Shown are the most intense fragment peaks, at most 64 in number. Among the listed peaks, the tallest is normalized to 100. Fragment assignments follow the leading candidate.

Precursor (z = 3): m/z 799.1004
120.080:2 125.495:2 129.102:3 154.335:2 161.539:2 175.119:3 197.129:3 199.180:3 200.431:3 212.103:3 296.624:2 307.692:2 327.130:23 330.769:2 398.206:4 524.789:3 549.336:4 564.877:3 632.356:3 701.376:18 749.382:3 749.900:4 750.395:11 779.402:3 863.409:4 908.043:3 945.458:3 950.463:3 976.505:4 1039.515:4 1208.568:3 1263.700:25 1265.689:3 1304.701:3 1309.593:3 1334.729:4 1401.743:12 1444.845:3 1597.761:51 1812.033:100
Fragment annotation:
| m/z | ion |
|---|---|
| 175.119 | y(1)+ |
| 327.130 | int. PND |
| 632.356 | y(10)++ |
| 1263.700 | y(10)+ |
| 1334.729 | y(11)+ |
| 1812.033 | y(16)+ |
Shortlist: {"ASPNDVPPVLAAPHHYLISIQR": 0.60, "something unlisted": 0.40}
Observed mass: 2394.279 Da

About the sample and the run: Organisms in this study: Spodoptera frugiperda and Trichoplusia ni. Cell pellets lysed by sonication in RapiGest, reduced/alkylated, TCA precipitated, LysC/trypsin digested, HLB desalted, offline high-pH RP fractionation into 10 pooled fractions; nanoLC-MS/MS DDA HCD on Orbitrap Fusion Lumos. Conditions of this sample: strain: High Five; material: cells; extract: tryptic peptides, high pH reversed-phase prefractionated; method: MaxQuant Andromeda peak list, HCD FTMS. Protein cleavage by trypsin. Fragment m/z values are singly charged equivalents where a charge could be assigned, and as recorded otherwise.